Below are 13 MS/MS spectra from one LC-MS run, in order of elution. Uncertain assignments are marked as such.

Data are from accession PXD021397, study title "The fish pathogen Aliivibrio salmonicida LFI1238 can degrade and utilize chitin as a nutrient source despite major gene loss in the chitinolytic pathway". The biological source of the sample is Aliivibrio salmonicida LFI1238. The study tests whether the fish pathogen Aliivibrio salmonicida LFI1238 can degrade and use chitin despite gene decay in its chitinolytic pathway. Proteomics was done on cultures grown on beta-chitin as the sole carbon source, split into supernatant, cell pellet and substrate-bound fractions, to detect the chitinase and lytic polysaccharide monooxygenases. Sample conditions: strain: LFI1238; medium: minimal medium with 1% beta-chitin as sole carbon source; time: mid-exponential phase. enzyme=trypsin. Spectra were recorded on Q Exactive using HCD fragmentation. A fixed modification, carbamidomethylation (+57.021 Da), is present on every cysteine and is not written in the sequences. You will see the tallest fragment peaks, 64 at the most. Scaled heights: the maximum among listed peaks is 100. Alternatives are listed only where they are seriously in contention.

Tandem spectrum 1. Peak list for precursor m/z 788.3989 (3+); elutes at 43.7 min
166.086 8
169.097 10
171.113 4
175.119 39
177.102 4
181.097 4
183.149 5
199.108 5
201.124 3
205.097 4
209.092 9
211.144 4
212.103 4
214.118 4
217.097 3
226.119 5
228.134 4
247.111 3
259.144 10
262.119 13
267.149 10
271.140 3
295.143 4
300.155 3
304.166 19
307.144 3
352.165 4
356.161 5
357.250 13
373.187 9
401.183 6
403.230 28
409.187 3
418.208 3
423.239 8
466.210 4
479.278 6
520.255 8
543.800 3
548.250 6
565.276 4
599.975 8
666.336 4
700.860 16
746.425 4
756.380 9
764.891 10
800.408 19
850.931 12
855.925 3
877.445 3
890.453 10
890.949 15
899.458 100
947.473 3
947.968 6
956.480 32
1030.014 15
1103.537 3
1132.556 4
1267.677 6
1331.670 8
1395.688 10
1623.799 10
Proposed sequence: not identified

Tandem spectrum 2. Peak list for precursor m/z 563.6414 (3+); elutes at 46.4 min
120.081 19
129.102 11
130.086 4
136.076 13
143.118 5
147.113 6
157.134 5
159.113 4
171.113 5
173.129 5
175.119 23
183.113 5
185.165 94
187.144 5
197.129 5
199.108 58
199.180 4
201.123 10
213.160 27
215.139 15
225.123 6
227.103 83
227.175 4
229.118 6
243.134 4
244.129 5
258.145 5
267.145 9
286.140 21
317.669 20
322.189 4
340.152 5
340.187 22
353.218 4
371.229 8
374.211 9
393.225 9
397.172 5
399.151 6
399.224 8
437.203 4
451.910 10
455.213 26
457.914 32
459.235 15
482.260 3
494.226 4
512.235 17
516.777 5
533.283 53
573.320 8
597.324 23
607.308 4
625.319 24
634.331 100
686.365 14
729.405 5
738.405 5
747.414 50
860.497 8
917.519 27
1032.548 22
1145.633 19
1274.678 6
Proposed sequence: unidentified

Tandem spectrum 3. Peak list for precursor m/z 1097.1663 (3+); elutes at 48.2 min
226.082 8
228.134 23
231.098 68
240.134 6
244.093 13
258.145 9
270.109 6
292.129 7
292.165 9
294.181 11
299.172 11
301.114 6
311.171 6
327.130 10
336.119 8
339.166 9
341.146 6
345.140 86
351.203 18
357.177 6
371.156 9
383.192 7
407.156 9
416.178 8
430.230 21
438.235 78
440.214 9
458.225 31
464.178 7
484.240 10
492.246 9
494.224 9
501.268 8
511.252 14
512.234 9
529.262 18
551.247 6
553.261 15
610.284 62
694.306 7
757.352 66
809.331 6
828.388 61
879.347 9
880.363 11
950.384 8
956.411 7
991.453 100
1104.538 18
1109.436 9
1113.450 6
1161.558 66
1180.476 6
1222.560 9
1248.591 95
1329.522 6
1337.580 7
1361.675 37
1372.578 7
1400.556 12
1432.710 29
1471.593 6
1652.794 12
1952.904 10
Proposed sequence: none found

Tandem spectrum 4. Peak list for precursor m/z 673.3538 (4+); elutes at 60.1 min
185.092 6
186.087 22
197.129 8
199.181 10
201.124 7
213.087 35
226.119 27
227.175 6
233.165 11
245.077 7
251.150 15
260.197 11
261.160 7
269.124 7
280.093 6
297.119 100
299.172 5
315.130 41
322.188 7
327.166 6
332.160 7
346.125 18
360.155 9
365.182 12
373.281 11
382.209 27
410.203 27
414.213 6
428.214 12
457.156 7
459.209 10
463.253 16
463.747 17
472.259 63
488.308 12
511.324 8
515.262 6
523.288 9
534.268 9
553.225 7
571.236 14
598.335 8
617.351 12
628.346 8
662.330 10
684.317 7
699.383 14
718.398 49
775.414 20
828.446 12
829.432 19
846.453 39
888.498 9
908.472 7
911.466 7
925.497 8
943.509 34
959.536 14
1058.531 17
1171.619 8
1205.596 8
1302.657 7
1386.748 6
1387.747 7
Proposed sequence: not identified

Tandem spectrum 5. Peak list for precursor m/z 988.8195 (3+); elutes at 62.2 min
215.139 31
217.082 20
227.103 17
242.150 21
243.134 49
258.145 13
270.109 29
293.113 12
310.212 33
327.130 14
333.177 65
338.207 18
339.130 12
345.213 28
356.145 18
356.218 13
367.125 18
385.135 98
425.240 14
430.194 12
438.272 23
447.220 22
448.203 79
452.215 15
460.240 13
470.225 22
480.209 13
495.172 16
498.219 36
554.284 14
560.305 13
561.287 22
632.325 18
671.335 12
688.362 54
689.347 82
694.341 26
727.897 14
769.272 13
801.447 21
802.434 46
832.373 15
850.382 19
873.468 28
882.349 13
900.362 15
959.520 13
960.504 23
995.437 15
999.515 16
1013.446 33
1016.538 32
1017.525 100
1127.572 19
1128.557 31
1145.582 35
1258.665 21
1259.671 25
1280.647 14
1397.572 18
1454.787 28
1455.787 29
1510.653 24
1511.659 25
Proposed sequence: ELLSEYDYPGDDLPVIQGSALGALNGEK as its M+1 isotope (very likely, 90%)
Calculated mass: 2962.4448 Da; Matched intensity: 49%
Fragment annotation:
215.139 31 a2+
217.082 20 ?
227.103 17 ?
242.150 21 int. ALG
243.134 49 b2+
258.145 13 y2-H2O+
270.109 29 int. PGD
293.113 12 ?
310.212 33 int. LPV
327.130 14 ?
333.177 65 y3+
338.207 18 b3-H2O+
339.130 12 ?
345.213 28 ?
356.145 18 ?
356.218 13 b3+
367.125 18 ?
385.135 98 int. PGDD
425.240 14 b4-H2O+
430.194 12 y4-NH3+
438.272 23 int. PVIQ
447.220 22 y4+
448.203 79 ?
452.215 15 ?
460.240 13 ?
470.225 22 ?
480.209 13 ?
495.172 16 int. SEYD
498.219 36 int. PGDDL
554.284 14 b5-H2O+
560.305 13 y5+
561.287 22 ?
632.325 18 ?
671.335 12 y7-NH3+
688.362 54 y7+
689.347 82 ?
694.341 26 ?
727.897 14 ?
769.272 13 ?
801.447 21 y8+
802.434 46 ?
832.373 15 b7-H2O+
850.382 19 b7+
873.468 28 ?
882.349 13 ?
900.362 15 ?
959.520 13 y10+
960.504 23 ?
995.437 15 b8-H2O+
999.515 16 y11-NH3+
1013.446 33 b8+
1016.538 32 y11+
1017.525 100 ?
1127.572 19 y12-NH3+
1128.557 31 ?
1145.582 35 ?
1258.665 21 ?
1259.671 25 ?
1280.647 14 ?
1397.572 18 b12+
1454.787 28 ?
1455.787 29 ?
1510.653 24 b13+
1511.659 25 b13+ 13C

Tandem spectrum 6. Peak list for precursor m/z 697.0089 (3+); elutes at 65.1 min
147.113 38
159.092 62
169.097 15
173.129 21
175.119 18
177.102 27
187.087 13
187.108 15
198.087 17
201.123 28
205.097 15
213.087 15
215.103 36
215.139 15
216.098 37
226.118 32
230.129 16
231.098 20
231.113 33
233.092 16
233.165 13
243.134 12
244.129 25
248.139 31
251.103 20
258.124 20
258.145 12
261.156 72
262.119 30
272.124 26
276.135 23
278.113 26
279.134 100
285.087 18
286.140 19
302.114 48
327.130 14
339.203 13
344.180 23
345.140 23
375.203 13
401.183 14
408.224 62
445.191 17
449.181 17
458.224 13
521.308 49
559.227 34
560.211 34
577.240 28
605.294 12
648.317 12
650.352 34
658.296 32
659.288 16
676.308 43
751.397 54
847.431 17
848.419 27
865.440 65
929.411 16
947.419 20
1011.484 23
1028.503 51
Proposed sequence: no reliable match
A peptide near this m/z would explain some peaks: QFWDVVDGLYNTELFNK/3 at m/z 696.68, with y1+ 147.11, y2+ 261.16, b2+ 276.14, y3+ 408.22, y4+ 521.31, b4+ 577.24, y5+ 650.35, b5+ 676.31, y6+ 751.40, y7+ 865.44, y8+ 1028.50

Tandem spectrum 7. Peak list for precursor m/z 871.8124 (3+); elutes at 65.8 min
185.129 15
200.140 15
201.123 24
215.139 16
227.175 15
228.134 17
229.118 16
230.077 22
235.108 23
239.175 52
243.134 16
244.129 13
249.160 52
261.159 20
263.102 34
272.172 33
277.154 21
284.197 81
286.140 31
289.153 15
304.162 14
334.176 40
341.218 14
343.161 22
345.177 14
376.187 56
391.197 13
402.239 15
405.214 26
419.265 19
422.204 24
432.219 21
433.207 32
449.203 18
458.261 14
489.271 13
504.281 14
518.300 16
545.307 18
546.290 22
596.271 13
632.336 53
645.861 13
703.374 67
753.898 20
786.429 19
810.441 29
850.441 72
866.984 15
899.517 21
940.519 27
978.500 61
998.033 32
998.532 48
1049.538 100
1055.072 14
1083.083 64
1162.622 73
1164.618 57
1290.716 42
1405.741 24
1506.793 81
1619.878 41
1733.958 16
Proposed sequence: no peptide assigned

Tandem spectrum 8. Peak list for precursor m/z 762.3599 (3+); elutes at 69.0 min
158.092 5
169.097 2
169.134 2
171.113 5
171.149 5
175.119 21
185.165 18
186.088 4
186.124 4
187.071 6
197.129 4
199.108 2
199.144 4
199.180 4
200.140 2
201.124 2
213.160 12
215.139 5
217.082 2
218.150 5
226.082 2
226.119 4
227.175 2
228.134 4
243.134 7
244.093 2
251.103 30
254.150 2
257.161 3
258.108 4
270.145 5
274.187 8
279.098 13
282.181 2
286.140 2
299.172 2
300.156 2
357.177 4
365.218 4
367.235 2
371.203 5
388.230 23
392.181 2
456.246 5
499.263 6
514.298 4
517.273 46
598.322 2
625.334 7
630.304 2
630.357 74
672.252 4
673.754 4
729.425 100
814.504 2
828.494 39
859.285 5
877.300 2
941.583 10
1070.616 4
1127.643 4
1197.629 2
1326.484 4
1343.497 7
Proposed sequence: no confident match

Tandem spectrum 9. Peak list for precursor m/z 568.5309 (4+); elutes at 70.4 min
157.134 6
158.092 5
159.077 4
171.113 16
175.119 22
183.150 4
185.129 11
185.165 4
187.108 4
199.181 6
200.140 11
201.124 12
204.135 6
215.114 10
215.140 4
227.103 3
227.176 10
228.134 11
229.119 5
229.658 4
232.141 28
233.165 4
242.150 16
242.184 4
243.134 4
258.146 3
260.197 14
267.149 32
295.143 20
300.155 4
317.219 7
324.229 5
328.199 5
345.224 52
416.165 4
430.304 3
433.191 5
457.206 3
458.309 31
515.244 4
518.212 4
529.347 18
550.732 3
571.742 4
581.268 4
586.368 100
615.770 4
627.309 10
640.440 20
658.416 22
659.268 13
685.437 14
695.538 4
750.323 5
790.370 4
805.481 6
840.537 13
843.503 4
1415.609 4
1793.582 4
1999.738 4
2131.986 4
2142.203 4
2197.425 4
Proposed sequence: no reliable match

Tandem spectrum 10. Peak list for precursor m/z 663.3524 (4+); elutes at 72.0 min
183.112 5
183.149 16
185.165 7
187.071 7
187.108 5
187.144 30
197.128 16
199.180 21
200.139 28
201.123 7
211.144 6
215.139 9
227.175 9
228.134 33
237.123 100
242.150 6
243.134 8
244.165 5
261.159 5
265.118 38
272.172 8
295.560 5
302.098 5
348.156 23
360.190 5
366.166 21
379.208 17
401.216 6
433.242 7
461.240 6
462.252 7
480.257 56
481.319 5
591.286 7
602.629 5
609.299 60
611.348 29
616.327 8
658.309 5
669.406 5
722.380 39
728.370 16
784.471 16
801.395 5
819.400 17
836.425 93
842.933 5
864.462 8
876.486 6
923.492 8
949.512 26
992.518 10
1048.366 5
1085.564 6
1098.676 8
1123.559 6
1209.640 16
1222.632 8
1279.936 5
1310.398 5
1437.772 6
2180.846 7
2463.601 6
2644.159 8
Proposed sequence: not identified

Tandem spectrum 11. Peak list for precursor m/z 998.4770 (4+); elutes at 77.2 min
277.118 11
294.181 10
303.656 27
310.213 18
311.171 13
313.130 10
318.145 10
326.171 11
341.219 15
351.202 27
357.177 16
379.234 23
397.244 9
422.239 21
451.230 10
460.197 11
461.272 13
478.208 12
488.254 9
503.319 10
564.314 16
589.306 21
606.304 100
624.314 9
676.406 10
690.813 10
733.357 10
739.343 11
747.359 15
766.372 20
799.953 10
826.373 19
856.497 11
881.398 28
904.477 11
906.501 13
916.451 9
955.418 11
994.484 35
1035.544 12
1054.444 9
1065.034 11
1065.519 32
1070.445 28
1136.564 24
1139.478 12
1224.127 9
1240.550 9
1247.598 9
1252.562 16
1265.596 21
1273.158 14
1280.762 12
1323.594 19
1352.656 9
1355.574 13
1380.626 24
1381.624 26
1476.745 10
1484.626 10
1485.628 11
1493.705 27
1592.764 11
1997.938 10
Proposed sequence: unassigned

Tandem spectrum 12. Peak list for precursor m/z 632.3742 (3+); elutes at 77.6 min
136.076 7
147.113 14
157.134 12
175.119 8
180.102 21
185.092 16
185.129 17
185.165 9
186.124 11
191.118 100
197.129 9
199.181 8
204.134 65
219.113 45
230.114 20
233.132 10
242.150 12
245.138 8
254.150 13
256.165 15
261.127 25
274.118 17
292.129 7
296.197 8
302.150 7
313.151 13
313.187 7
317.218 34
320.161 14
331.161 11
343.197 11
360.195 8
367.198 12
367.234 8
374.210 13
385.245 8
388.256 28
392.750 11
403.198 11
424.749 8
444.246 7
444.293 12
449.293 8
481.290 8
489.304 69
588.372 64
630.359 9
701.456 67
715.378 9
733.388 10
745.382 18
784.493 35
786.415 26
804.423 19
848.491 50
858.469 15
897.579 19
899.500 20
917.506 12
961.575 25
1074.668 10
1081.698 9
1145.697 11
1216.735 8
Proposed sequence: no peptide assigned

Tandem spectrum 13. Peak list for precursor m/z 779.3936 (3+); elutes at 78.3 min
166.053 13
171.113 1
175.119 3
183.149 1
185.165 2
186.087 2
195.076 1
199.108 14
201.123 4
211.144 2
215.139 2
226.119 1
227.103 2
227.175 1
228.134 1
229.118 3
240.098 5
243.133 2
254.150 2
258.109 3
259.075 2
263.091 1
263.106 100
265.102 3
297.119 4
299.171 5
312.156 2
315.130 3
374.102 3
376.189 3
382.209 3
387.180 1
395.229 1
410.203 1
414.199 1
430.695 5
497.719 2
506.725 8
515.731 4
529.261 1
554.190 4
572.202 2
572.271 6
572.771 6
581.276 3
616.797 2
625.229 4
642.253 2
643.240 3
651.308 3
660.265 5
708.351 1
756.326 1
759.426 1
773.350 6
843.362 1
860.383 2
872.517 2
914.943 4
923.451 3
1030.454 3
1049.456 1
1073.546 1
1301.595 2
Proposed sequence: unknown